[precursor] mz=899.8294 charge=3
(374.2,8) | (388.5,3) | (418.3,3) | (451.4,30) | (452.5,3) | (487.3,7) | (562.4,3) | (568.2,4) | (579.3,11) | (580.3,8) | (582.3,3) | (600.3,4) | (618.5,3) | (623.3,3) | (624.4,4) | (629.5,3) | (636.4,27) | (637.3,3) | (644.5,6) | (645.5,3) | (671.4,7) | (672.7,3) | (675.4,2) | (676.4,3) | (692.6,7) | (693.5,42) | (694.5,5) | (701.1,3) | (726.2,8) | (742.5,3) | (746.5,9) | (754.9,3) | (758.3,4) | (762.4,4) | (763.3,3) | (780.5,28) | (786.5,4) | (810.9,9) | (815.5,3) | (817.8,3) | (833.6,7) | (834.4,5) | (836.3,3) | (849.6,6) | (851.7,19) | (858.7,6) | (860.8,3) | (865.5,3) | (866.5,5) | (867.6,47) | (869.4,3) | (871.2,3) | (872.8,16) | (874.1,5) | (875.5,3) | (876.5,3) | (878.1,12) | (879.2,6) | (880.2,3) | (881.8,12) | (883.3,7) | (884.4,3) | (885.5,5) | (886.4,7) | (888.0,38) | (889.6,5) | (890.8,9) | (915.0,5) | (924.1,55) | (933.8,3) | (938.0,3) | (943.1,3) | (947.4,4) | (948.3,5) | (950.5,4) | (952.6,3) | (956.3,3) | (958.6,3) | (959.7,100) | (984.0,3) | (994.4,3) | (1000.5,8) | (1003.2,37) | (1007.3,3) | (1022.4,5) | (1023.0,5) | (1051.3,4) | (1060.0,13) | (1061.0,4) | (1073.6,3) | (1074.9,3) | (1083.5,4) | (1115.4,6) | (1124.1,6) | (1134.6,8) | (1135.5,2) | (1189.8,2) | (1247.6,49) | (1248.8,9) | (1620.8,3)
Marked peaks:
mz,ion
451.4,y1 +K[TMTpro]
579.3,y2 +Q
636.4,y3 +G
693.5,y4 +G
780.5,y5 +S
851.7,y6 +A
875.5,y13++
746.5,b4
1134.6,b7 +SDW
1247.6,b8 +L
1620.8,b11 +PFE
810.9,b11++
867.6,b12++ +L
924.1,b13++ +L
959.7,b14++ +A
1003.2,b15++ +S
1060.0,b17++ +GG
562.4,y2-NH3
676.4,y4-NH3
762.4,y5-H2O
487.3,b2-H2O
600.3,b3-H2O
815.5,b5-H2O
452.5,y1 M+1
637.3,y3 M+1
694.5,y4 M+1
1135.5,b7 M+1
1248.8,b8 M+1
Suggested sequence: [TMTpro]-EALQSDWLPFELLASGGQK[TMTpro]
Estimated probability: 99%
Modifications: a TMTpro tag on the N-terminus and a TMTpro tag on K19 | Formula: C111[13C]14H195N25[15N]4O36 | Precursor error: -0.3 ppm | Backbone bonds with an ion: 12 of 18 | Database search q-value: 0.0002 | Source protein: UBX domain-containing protein 6 (UBXN6, Q9BZV1) | Location: 368-386 | Taxon: Homo sapiens

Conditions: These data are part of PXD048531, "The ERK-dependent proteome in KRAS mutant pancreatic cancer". Derived from Homo sapiens. Recorded for this sample: material: cultured cells; health: pancreatic ductal adenocarcinoma (KRAS mutant); extract: total peptides (global proteome); multiplexed conditions: SCH772984 1 uM vs vehicle (DMSO), 1 h and 24 h; fraction: 16. Cleavage enzyme: trypsin. How were the spectra acquired? On Orbitrap Fusion Lumos, using CID. Fragment tolerance: 0.5 m/z.